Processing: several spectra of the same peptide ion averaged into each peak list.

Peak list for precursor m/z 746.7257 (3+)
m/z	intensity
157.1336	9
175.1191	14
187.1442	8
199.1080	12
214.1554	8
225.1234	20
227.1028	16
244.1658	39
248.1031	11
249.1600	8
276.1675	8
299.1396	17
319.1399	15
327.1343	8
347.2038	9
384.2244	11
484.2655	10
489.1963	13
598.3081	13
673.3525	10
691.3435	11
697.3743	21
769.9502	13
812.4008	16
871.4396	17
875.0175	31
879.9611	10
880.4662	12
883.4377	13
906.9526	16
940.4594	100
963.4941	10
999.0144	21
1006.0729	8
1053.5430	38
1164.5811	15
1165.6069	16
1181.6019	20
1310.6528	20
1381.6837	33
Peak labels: 175.1191 is y1, 276.1675 is y2, 347.2038 is y3, 484.2655 is y4, 598.3081 is y5, 697.3743 is y6, 812.4008 is y7, 883.4377 is y8, 940.4594 is y9, 1053.5430 is y10, 1181.6019 is y11, 1310.6528 is y12, 1381.6837 is y13, 691.3435 is y13++, 871.4396 is y16++, 906.9526 is y17++, 963.4941 is y18++, 999.0144 is y19++, 1164.5811 is y11-NH3, 225.1234 is b2-NH3, 214.1554 is a2, 248.1031 is int. GW[Trp->Kynurenin], 319.1399 is int. AGW[Trp->Kynurenin], 384.2244 is int. QALA
Sequences that fit:
#1 IQALAGW[Trp->Kynurenin]IAEQIGADVNHATR (confidence 99%)
Mods: oxidation to kynurenine on W7 | Molecular formula: C97H156N30O31 | Cleavages seen: 17 of 20

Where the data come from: The sample derives from Escherichia coli. Which fragmentation method? HCD.